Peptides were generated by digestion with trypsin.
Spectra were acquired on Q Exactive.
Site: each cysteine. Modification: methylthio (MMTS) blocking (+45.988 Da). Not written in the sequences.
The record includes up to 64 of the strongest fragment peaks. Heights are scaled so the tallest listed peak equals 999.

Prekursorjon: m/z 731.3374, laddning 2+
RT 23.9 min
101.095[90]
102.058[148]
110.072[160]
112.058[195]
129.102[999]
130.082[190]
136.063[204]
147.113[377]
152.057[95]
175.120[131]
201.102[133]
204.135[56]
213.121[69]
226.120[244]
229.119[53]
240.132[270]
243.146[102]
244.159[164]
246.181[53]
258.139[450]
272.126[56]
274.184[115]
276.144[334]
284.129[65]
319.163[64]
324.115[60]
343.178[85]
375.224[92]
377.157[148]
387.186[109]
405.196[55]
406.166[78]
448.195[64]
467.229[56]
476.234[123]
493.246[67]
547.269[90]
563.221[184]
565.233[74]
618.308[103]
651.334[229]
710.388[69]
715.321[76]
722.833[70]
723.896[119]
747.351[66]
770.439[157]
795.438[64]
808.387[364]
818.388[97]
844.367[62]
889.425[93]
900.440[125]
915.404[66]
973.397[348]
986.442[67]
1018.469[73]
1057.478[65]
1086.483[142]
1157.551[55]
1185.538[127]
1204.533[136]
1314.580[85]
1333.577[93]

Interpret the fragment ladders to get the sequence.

From precursor m/z 731.3374 and charge 2+, the neutral mass comes to 1460.660 Da.

y-ion ladder, read starting at the C-terminus, from H2O plus a proton (19.018):
y1 147.113: +128.095 = K
y3 405.196: +258.083 = perhaps E + E
y4 476.234: +71.038 = A
y5 547.269: +71.035 = A
y6 618.308: +71.039 = A
y7 747.351: +129.043 = E
y8 818.388: +71.037 = A
y9 889.425: +71.037 = A
y10 1018.469: +129.044 = E
y(n) 1204.533: +186.064 = tentatively W, or A + D, or E + G, order unknown
y(n) 1333.577: +129.044 = E
From the last y ion to the whole peptide (MH+): 128.09 = K

The b ladder begins at 1.007 (a proton) and is read from the N-terminus:
b(n) 715.321: +714.314 = an unassigned stretch
b(n) 844.367: +129.046 = E
b(n) 915.404: +71.037 = A
b(n) 986.442: +71.038 = A
b(n) 1057.478: +71.036 = A
Spacing between the final b ion and MH+ minus water: 386.18 = an unassigned stretch

That gives KE{186.064}EAAEAAA{258.083}K; these steps do not settle the rest.

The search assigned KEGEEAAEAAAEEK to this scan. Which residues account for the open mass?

- GE: calculated 186.064, observed 186.064
- EE: calculated 258.085, observed 258.083
Whole peptide: calculated 1460.663 Da, measured 1460.660.

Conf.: confident, 99%
Peak labels:
129.102  y1-H2O
147.113  y1
240.132  b2-H2O
1204.533  y12
476.234  y4
387.186  y3-H2O
618.308  y6
818.388  y8
889.425  y9
1333.577  y13
547.269  y5
715.321  b7
1018.469  y10
986.442  b10
747.351  y7
915.404  b9
1057.478  b11
844.367  b8
272.126  internal EAA
405.196  y3